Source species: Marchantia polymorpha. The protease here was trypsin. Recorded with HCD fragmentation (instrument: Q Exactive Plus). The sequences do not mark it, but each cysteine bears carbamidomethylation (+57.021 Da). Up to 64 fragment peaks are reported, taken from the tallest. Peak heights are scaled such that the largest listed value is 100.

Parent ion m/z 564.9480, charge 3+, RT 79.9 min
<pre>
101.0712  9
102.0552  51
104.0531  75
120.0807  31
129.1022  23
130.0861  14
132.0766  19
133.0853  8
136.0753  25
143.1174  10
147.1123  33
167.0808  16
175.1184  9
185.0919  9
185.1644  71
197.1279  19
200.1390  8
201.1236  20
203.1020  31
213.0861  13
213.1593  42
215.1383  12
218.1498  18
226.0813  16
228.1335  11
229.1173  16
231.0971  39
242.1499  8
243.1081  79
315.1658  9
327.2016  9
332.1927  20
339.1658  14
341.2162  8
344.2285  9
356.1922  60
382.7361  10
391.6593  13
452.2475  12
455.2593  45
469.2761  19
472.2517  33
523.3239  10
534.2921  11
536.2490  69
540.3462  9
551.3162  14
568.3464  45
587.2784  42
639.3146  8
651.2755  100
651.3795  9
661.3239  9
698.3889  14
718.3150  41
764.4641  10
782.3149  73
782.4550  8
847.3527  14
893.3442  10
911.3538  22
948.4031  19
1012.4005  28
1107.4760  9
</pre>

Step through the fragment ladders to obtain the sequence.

The neutral mass is 1691.822 Da for the 3+ precursor at m/z 564.9480.

y series, C-terminal end first, starting from the mass of water plus a proton (19.018):
y1 147.1123: +128.0945 = K
y2 218.1498: +71.0375 = A
y3 332.1927: +114.0429 = N
y5 536.2490: +204.0563 = tentatively G + M(+15.99), order unknown
y6 651.2755: +115.0265 = D
y7 782.3149: +131.0394 = M
y8 911.3538: +129.0389 = E
y9 1012.4005: +101.0467 = T
Last y -> MH+ (whole peptide): 680.43 = an open gap

The b-ion series, read from the N-terminus, with a start of 1.007 (one proton):
b2 213.1593: +212.1520 = tentatively L/I + V, order unknown
b3 327.2016: +114.0423 = N
b4 455.2593: +128.0577 = Q
b5 568.3464: +113.0871 = L/I

Between the cleavages of b 568.3464 and y 1012.4005, by the precursor mass: 113.09 = L/I

So far the sequence reads <gap 212.1520>NQLLTEMD<gap 204.0563>NAK, with masses in place of the unread parts. Mass does not tell L from I, so L stands for either.

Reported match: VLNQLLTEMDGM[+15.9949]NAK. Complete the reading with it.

VL weighs 212.152, for the gap of 212.1520.
GM[+15.9949] weighs 204.057, for the gap of 204.0563.
The peptide's calculated mass is 1691.822 Da.

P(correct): 99%
Fragment ions: y1 147.1123 | y2 218.1498 | y3 332.1927 | y5 536.2490 | y6 651.2755 | y7 782.3149 | y7(2+) 391.6593 | y8 911.3538 | y9 1012.4005 | b2 213.1593 | b3 327.2016 | b4 455.2593 | b5 568.3464 | y1-H2O 129.1022 | y1-NH3 130.0861 | y2-H2O 200.1390 | y2-NH3 201.1236 | y3-NH3 315.1658 | y5-CH4SO 472.2517 | y6-CH4SO 587.2784 | y7-CH4SO 718.3150 | y8-H2O 893.3442 | y9-CH4SO 948.4031 | y10-H2O 1107.4760 | b5-NH3 551.3162 | b7-H2O 764.4641 | a2 185.1644 | a5 540.3462 | internal LT-H2O 197.1279 | internal TE-CO 203.1020 | internal TE-H2O 213.0861 | internal LT 215.1383 | internal LN 228.1335 | internal TE 231.0971 | internal QL 242.1499 | internal NQ 243.1081 | internal LNQ 356.1922 | internal LNQL 469.2761 | Imm-Q 101.0712 | Imm-E 102.0552 | Imm-M 104.0531